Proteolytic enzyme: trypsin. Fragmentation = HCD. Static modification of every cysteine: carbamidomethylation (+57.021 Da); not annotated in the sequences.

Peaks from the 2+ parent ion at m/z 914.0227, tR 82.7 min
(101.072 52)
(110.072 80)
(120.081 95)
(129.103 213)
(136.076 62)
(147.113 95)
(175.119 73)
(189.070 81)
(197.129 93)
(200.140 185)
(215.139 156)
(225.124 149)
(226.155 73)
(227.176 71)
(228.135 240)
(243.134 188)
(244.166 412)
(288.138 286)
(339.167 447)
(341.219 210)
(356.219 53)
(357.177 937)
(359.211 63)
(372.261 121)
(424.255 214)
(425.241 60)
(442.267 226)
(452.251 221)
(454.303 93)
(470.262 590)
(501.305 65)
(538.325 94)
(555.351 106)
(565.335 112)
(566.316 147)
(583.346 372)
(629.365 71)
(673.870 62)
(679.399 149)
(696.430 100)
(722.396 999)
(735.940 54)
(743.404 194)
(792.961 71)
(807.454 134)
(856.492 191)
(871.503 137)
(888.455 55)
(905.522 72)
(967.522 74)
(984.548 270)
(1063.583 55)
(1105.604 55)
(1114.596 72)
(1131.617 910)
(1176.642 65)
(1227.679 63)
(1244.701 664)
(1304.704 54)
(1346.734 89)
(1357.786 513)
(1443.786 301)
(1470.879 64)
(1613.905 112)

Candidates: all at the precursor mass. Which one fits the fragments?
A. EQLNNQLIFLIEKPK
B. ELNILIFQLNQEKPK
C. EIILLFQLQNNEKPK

Chosen: B (ELNILIFQLNQEKPK). Totals of matched b and y ions: 4 for A, 21 for B and 7 for C.

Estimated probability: 99%
Ions assigned: 357.177 (b3), 1131.617 (y9), 1244.701 (y10), 470.262 (b4), 1357.786 (y11), 339.167 (b3-H2O), 244.166 (y2), 583.346 (b5), 984.548 (y8), 228.135 (internal-LN), 442.267 (a4), 452.251 (b4-H2O), 129.103 (y1-H2O), 341.219 (internal-LNI), 743.404 (y6), 856.492 (y7), 243.134 (b2), 200.140 (internal-LN-CO), 215.139 (a2), 679.399 (y11(2+)), 225.124 (b2-H2O), 566.316 (y9(2+)), 372.261 (y3), 565.335 (b5-H2O), 555.351 (a5), 696.430 (b6), 147.113 (y1), 120.081 (immonium F), 454.303 (internal-LNIL), 967.522 (y8-NH3), 226.155 (y2-H2O), 1114.596 (y9-NH3), 629.365 (y5), 227.176 (internal-IL), 792.961 (y13(2+)), 501.305 (y4), 1470.879 (y12), 1227.679 (y10-NH3), 735.940 (y12(2+)), 101.072 (immonium Q)